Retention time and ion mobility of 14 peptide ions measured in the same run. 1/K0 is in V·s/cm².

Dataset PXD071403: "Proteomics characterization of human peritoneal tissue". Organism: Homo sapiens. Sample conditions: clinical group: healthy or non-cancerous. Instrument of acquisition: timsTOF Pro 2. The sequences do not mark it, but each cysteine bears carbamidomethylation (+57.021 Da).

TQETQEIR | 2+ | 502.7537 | 5.4 min | 0.837
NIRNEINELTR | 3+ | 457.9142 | 37.4 min | 0.770
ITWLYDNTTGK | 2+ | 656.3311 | 48.2 min | 0.948
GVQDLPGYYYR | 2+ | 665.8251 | 42.3 min | 0.958
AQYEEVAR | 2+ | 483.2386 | 9.2 min | 0.813
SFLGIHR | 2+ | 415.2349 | 22.5 min | 0.783
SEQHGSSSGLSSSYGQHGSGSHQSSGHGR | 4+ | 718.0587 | 4.7 min | 0.906
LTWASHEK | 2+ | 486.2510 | 9.8 min | 0.844
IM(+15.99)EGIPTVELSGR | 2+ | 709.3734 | 44.0 min | 0.970
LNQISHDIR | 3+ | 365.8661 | 10.6 min | 0.706
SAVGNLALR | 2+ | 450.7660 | 26.0 min | 0.806
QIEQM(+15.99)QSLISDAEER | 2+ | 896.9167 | 36.7 min | 1.070
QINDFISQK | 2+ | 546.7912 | 29.8 min | 0.885
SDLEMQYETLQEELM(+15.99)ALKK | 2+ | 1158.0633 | 71.7 min | 1.298